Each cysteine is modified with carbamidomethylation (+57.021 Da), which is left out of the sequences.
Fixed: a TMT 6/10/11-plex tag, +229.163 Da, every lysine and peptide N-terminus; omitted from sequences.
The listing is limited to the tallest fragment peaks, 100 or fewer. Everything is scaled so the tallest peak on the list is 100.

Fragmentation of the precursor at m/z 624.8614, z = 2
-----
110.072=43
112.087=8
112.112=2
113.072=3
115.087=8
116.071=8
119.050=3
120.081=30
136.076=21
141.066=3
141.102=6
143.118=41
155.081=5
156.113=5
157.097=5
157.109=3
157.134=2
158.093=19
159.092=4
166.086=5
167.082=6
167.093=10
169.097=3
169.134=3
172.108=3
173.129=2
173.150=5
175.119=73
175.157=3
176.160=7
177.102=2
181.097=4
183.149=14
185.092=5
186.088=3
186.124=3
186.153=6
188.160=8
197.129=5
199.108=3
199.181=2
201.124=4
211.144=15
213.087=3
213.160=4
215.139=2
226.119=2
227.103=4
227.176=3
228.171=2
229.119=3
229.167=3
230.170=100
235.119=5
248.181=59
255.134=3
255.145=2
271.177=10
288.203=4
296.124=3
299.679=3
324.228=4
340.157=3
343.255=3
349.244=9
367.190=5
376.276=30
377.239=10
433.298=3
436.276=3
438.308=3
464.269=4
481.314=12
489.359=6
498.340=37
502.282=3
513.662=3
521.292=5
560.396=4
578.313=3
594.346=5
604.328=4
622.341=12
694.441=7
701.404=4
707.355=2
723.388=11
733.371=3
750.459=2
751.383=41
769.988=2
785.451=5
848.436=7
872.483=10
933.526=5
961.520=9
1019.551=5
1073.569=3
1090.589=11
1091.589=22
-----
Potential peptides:
  FSGTEPLLR: 99%
Mods: only the fixed ones; Share of listed intensity explained: 47%; Bond coverage: 8 of 8; Organism: Synechococcus elongatus; Measured neutral mass: 1247.708 Da; Order taken from the database: none
Fragment annotation:
- imm. R-17, 112.087
- imm. F, 120.081
- y1-18, 157.109
- y1-17, 158.093
- y1, 175.119
- tag ion, 230.170
- y2-17, 271.177
- y2, 288.203
- internal PLL, 324.228
- a1, 349.244
- b1, 377.239
- a2, 436.276
- b2, 464.269
- y4-17, 481.314
- y4, 498.340
- b3, 521.292
- a4, 594.346
- b4-18, 604.328
- b4, 622.341
- a5, 723.388
- b5-18, 733.371
- b5, 751.383
- y7, 785.451
- b6, 848.436
- y8, 872.483
- a7, 933.526
- b7, 961.520

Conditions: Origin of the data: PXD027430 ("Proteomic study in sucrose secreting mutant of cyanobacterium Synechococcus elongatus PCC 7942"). Taxon: Synechococcus elongatus PCC 7942 = FACHB-805. Conditions of this sample: strain: PCC 7942. enzyme=trypsin. Instrument of acquisition: Q Exactive HF.